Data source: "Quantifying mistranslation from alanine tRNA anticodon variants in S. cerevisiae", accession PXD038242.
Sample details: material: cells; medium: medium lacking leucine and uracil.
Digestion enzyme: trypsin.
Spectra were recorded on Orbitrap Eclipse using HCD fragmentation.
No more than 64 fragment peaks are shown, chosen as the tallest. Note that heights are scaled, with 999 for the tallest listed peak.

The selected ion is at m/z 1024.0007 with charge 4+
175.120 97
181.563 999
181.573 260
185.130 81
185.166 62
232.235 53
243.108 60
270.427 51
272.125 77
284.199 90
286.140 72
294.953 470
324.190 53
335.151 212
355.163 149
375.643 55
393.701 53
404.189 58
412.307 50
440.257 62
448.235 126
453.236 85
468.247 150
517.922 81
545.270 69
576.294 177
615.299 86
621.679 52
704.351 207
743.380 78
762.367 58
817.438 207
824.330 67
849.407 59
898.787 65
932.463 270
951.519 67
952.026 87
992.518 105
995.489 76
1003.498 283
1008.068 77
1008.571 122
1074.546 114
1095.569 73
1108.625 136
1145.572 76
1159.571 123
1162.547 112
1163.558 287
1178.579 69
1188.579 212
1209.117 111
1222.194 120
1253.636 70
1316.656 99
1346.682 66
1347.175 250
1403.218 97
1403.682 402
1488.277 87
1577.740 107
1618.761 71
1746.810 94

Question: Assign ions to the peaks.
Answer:
1403.682  y(12)
1163.558  b(11)
1003.498  y(8)
932.463  y(7)
335.151  y(2)
1188.579  y(10)
817.438  y(6)
704.351  y(5)
576.294  y(4)
468.247  b(5)-H2O
355.163  b(4)-H2O
448.235  y(3)
1074.546  y(9)
1577.740  b(14)
1316.656  y(11)
175.120  y(1)
1746.810  y(15)
615.299  b(6)
272.125  b(3)
286.140  internal K(ac)D
243.108  internal QN
849.407  b(8)
762.367  b(7)

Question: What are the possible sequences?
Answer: DGVTIEFSTNVK(ac)DEIVLSGNSVEDVSQNAADLQQIC(cam)R
Match probability: 0.99